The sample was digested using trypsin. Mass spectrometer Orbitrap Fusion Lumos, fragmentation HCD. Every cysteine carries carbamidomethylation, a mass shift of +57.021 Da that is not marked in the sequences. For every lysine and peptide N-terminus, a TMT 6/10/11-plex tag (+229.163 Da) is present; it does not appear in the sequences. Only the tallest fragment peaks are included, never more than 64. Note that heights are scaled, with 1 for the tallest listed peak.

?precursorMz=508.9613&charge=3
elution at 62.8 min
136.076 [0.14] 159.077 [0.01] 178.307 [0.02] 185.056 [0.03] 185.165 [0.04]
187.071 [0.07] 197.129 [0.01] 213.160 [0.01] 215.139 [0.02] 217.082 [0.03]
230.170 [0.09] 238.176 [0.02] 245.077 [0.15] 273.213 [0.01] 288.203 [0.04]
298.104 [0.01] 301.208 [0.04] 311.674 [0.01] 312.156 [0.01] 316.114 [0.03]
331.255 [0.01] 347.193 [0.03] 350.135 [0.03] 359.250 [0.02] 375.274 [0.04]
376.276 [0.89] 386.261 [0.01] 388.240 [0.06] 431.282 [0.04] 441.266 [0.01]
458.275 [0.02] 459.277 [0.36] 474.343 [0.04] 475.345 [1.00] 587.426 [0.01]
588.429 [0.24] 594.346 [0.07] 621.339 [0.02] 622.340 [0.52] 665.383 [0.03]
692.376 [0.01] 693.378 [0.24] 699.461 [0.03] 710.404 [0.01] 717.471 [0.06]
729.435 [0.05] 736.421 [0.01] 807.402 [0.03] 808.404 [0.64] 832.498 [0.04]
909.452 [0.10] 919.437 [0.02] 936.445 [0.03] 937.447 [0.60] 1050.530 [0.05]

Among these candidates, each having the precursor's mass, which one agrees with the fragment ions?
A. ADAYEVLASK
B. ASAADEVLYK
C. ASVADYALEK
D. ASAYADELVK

Candidate D: ASAYADELVK.

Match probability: 0.99
Peak labels: y1 +K 376.276, y2 +V 475.345, y2++ 238.176, y3 +L 588.429, y4 +E 717.471, y5 +D 832.498, b1 +A 301.208, b2 +S 388.240, b3 +A 459.277, b4 +Y 622.340, b5 +A 693.378, b6 +D 808.404, b7 +E 937.447, b8 +L 1050.530, y1-NH3 359.250, y4-H2O 699.461, b3-H2O 441.266, b7-H2O 919.437, a1 273.213, a3 431.282, a4 594.346, a5 665.383, a7 909.452, internal-SA 159.077, internal-LV-CO 185.165, internal-AD 187.071, internal-LV 213.160, internal-DE-CO 217.082, internal-DE 245.077, internal-ADE-H2O 298.104, internal-ADE 316.114, internal-YAD 350.135, imm. Y 136.076, whole tag 230.170